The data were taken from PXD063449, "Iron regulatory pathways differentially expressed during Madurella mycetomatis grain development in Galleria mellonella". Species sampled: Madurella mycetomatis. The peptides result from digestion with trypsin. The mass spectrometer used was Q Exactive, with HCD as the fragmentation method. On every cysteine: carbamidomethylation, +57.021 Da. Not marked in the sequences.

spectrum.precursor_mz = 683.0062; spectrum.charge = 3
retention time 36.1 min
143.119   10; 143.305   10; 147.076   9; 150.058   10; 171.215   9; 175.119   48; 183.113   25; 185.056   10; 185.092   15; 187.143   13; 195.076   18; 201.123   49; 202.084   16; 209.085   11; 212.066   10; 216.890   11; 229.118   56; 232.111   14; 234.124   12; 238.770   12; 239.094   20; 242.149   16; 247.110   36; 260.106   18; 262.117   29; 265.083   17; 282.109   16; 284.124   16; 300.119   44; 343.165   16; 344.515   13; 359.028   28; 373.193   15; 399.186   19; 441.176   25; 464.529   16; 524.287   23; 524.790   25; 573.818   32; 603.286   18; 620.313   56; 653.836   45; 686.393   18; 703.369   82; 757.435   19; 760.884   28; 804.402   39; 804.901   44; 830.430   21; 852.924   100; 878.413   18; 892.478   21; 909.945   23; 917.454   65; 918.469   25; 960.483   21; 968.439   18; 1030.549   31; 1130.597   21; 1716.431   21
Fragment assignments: 175.12 (y1); 620.31 (y5); 524.29 (y9^2); 573.82 (y10^2); 653.84 (y11^2); 703.37 (y12^2); 760.88 (y13^2); 804.40 (y14^2); 852.92 (y15^2); 909.95 (y16^2); 229.12 (b2); 603.29 (y5-NH3); 830.43 (y7-NH3); 917.45 (y8-NH3); 1030.55 (y9-NH3); 201.12 (a2); 185.09 (int PS); 232.11 (int VC-CO); 260.11 (int VC); 282.11 (int PSD-H2O); 300.12 (int PSD); 399.19 (int PSDV); 524.79 (y9^2+i); 804.90 (y14^2+i)
Putative peptide: IDNPSDVCVISARPYGQR
Confidence: almost certain
Monoisotopic mass: 2045.9953 Da
Cleavages seen: 10 of 17
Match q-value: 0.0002
Protein match: Small ribosomal subunit protein uS2 (RPS0, A0A175VMU3)
Residues whose order the peaks leave open: I1-D2, I10-R13, P14-Q17